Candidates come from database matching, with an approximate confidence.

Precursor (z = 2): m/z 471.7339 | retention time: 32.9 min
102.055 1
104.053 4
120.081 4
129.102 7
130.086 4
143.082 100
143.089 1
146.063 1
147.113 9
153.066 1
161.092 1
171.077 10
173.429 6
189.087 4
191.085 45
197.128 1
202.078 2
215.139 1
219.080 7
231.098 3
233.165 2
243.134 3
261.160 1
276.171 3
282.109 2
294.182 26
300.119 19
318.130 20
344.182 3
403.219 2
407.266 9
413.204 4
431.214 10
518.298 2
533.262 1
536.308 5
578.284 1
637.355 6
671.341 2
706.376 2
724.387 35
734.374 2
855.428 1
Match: SMSTELFK [0.99]
Mass error: +0.5 ppm
Matched intensity: 66%
Bond coverage: 7 of 7
Precursor neutral mass: 941.453 Da
Stretches of unproven order: none
Annotated peaks: 147.113 (y1 +K); 294.182 (y2 +F); 407.266 (y3 +L); 536.308 (y4 +E); 637.355 (y5 +T); 724.387 (y6 +S); 855.428 (y7 +M); 219.080 (b2 +SM); 129.102 (y1-H2O); 130.086 (y1-NH3); 276.171 (y2-H2O); 518.298 (y4-H2O); 706.376 (y6-H2O); 191.085 (a2); 161.092 (internal ST-CO); 171.077 (internal ST-H2O); 189.087 (internal ST); 215.139 (internal EL-CO); 231.098 (internal TE); 233.165 (internal LF-CO); 243.134 (internal EL); 261.160 (internal LF); 300.119 (internal STE-H2O); 318.130 (internal STE); 344.182 (internal TEL); 431.214 (internal STEL); 102.055 (Imm-E); 104.053 (Imm-M); 120.081 (Imm-F)

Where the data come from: Salmon, beef fat and beetroot were mixed in 20% steps (21 mixtures), cooked repeatedly in ceramic vessels and the charred foodcrust was sampled after the 1st, 5th and 9th cooking and after 52 days of burial. Proteomics tested how well the recovered proteins reflect the food input. This deposit holds a few food reference runs and a foodcrust run. Cleaved with trypsin. The instrument was Orbitrap Fusion, and the fragmentation method was HCD.